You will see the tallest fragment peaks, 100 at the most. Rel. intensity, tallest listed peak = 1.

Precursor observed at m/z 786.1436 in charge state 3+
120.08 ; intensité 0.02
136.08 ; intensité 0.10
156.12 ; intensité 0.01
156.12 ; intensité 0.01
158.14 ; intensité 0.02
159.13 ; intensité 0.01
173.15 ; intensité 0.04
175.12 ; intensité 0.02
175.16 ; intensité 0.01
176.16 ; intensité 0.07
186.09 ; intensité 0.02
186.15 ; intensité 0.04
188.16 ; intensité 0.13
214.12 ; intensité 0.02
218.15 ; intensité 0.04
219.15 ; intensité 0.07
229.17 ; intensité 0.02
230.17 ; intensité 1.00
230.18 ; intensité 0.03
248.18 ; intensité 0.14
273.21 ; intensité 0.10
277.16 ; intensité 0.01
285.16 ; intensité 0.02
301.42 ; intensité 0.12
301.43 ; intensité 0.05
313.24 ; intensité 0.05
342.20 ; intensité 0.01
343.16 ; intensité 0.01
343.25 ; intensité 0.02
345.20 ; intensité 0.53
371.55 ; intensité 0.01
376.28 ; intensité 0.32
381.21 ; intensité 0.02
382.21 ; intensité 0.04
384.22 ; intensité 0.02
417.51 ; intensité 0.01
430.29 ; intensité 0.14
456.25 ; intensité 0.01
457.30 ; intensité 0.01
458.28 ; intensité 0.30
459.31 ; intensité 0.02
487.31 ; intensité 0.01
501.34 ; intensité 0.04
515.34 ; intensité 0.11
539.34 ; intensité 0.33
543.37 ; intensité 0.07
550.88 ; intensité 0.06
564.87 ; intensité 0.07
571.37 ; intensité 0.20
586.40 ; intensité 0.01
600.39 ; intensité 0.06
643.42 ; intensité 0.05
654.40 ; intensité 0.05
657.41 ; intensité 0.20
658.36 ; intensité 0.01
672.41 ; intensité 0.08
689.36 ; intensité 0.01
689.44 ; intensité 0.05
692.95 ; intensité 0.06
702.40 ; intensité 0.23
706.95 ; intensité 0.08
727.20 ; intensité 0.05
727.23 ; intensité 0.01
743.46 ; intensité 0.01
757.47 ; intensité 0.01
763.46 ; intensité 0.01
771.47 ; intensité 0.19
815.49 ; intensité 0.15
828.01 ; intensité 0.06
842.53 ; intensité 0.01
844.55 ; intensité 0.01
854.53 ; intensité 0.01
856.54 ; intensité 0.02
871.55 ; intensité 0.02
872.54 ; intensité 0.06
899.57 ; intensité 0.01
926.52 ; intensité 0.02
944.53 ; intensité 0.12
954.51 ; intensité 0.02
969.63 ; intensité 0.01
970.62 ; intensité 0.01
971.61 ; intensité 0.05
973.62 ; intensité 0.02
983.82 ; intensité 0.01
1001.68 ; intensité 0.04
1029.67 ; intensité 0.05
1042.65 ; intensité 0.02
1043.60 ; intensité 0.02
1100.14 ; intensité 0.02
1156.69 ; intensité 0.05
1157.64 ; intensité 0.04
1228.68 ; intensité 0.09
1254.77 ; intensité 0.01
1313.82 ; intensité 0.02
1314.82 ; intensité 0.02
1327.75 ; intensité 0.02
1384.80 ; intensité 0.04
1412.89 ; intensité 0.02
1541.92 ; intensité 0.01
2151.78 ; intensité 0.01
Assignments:
  376.28 y1 +K[TMT6plex]
  539.34 y2 +Y
  702.40 y3 +Y
  815.49 y4 +L
  944.53 y5 +E
  1043.60 y6 +V
  1157.64 y7 +N
  1228.68 y8 +A
  1327.75 y9 +V
  345.20 b1 +[TMT6plex]-D
  458.28 b2 +I
  571.37 b3 +I
  672.41 b4 +T
  1029.67 b5 +K[TMT6plex]
  515.34 b5++
  564.87 b6++ +V
  600.39 b7++ +A
  1313.82 b8 +N
  657.41 b8++
  1412.89 b9 +V
  706.95 b9++
  1541.92 b10 +E
  771.47 b10++
  828.01 b11++ +L
  926.52 y5-H2O
  654.40 b4-H2O
  430.29 a2
  543.37 a3
  1001.68 a5
  186.09 internal-AN
  214.12 internal-NV
  277.16 internal-LY
  285.16 internal-VAN
  342.20 internal-VEL
  343.16 internal-NVE
  384.22 internal-VANV
  456.25 internal-NVEL
  459.31 internal-TK[TMT6plex]
  136.08 imm. Y
  230.17 whole tag
  1314.82 b8 13C
Call: [TMT6plex]-DIITK[TMT6plex]VANVELYYK[TMT6plex] - 99%
PTMs: a TMT 6/10/11-plex tag on the N-terminus, a TMT 6/10/11-plex tag on K5 and a TMT 6/10/11-plex tag on K14
Chemical formula: C102[13C]12H185N20[15N]3O29
Calculated monoisotopic mass: 2355.4022 Da
Error: +2.9 ppm
Bonds covered: 13 of 13

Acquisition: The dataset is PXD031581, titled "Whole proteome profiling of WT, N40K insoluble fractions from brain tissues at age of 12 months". Sample source (organism): Mus musculus. Sample conditions: run type: fraction series; material: hippocampus; time: 12 months of age; extract: RIPA-insoluble fraction (8 M urea, 2% SDS); tmt mix: wild type and N40K transgenic; fraction: 36. Digestion was done with trypsin. Measured on Q Exactive HF (HCD).